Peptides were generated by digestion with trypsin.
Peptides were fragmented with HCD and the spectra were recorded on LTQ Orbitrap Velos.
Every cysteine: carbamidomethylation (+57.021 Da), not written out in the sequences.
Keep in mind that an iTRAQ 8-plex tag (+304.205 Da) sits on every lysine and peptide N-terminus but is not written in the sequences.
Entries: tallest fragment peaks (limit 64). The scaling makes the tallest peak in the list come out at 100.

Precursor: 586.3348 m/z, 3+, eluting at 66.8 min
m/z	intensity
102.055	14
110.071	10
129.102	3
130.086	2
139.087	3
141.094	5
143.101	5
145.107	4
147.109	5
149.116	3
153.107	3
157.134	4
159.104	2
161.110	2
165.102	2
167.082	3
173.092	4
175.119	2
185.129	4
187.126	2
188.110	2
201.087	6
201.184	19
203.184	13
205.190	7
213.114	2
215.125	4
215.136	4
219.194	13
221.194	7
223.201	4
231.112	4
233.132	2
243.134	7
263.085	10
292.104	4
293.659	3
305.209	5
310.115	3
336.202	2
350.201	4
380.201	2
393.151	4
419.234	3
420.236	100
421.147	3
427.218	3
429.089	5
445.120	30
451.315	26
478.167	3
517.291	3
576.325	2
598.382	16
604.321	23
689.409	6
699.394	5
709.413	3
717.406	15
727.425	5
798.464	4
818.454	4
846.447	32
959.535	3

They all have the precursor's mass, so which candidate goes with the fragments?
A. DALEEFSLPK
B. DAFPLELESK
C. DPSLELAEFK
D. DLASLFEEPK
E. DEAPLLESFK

Pick C, DPSLELAEFK. Ion matches (b and y): 2 for A, 2 for B, 10 for C, 2 for D and 3 for E.

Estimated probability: 0.99
Peaks accounted for: Imm-E 102.055, internal LA-CO 157.134, internal AE-CO 173.092, internal LA 185.129, internal AE 201.087, internal LE-CO 215.136, internal LE 243.134, intact tag 305.209, b1 420.236, internal PSLE 427.218, y1 451.315, b2 517.291, a3 576.325, y2 598.382, b3 604.321, a4 689.409, b4-H2O 699.394, y3-H2O 709.413, b4 717.406, y3 727.425, y4 798.464, a5 818.454, b5 846.447, b6 959.535